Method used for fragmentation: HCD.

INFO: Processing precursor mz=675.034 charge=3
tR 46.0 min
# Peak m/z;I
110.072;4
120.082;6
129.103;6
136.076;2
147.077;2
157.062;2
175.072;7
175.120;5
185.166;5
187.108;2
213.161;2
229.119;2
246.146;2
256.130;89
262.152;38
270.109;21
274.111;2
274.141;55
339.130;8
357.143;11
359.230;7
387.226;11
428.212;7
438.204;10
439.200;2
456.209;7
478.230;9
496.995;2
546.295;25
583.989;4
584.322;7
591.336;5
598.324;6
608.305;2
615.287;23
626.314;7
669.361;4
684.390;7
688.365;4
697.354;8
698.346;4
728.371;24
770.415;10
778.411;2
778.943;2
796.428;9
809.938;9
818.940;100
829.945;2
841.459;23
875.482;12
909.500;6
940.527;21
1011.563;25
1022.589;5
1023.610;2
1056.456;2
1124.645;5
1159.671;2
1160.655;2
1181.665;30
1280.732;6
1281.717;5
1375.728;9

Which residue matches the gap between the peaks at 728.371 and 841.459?
gap=113.088; residue=leucine or isoleucine (L/I); residue mass=113.084

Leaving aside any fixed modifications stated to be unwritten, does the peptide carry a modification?
No modifications to list.

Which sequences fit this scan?
1. SSVLPGDSVGLAVILHTDSR	99%

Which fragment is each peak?
y1+ (175.120); y2+ (262.152); y4+ (478.230); y5+ (615.287); y6+ (728.371); y7+ (841.459); y8+ (940.527); y9+ (1011.563); y10+ (1124.645); y11+ (1181.665); y11++ (591.336); y12+ (1280.732); y13++ (684.390); y15++ (770.415); y16++ (818.940); y17++ (875.482); y17+++ (583.989); b2+ (175.072); b3+ (274.141); b4+ (387.226); y16-H2O++ (809.938); b2-H2O+ (157.062); b3-H2O+ (256.130); a2+ (147.077); a3+ (246.146); a4+ (359.230); precursor-NH3+++ (669.361); int VL-CO (185.166); int SV (187.108); int VL (213.161); int PGD (270.109); int PGDS (357.143); int PGDSV (456.209); immonium H (110.072); y17+++ iso1 (584.322)